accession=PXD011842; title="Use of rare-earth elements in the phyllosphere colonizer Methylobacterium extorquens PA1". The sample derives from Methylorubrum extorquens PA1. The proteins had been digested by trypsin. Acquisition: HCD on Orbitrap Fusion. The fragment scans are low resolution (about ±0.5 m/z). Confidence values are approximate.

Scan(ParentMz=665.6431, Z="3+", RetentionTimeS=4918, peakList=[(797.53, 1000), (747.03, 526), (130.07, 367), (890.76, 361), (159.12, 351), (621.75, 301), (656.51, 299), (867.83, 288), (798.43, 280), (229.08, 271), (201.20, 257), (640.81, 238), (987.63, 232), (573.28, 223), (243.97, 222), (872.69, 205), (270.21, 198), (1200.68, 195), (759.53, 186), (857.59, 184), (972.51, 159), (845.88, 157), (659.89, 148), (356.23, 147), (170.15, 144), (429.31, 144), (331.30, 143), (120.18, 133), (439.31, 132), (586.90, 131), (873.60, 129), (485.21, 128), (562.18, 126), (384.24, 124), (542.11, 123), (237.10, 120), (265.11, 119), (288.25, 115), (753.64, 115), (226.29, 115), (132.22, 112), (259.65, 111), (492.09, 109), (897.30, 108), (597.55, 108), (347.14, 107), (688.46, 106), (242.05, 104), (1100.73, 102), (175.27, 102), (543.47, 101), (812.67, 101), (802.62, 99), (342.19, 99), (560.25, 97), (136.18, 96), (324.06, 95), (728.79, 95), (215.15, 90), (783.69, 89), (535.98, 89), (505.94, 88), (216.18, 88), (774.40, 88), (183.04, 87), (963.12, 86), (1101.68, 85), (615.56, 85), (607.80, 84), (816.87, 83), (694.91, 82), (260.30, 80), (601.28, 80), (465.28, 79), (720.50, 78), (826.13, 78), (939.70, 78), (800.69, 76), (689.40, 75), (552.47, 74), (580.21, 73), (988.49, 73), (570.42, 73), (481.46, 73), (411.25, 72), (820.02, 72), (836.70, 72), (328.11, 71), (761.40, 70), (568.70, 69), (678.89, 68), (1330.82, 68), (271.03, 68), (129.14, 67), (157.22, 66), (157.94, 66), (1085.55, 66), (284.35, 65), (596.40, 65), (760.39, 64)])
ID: GGTWTYEDLDHFLESPK (prob. 99%)
Modified residues: none
Elemental formula: C91H127N21O30
Intensity explained: 37%
Backbone bonds with an ion: 10 of 16
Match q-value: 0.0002
Stretches of unproven order: G1-T3, Y6-E7, L13-E14, S15-K17
Fragment annotation:
331.30,y3
573.28,y5
720.50,y6
857.59,y7
429.31,y7^2+
972.51,y8
1085.55,y9
543.47,y9^2+
1200.68,y10
747.03,y12^2+
797.53,y13^2+
890.76,y14^2+
129.14,y1-18
130.07,y1-17
621.75,y15-18^3+
384.24,b4-18
485.21,b5-18
759.53,b13-18^2+
659.89,precursor-18^3+
120.18,Imm-F
136.18,Imm-Y
159.12,Imm-W